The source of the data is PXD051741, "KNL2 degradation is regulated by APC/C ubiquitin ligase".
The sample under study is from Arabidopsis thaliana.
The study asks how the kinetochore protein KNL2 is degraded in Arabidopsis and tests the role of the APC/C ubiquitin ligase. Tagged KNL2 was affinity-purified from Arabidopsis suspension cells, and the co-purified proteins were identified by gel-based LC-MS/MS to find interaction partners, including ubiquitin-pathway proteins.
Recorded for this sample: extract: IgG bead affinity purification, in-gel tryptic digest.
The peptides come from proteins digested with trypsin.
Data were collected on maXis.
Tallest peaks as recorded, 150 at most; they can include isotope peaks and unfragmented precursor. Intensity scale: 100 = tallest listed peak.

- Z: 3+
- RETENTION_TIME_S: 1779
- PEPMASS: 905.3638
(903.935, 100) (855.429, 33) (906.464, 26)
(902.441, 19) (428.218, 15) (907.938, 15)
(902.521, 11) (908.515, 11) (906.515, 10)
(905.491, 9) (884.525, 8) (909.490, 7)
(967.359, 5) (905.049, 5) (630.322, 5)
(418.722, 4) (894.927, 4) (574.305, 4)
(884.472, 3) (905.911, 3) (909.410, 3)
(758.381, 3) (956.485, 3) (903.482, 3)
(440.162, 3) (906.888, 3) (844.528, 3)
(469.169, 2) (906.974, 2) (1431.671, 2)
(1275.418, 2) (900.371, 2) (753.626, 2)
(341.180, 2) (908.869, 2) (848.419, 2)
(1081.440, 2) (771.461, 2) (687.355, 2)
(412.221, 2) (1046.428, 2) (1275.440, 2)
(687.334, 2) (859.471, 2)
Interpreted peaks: 630.32 = y8, 687.33 = y9, 758.38 = y10, 855.43 = y11, 428.22 = y11++, 956.49 = y12, 967.36 = b9, 412.22 = y5-NH3
Top candidate: MYQGAGPDM(ox)GGAGGM(ox)DDDTPAGGSGGAGPK
Chance of being right: 30%
Competing matches: M(ox)YQGAGPDMGGAGGM(ox)DDDTPAGGSGGAGPK (25%); none of these (45%)
The peaks do not settle the modification site.
Measured neutral mass: 2713.070 Da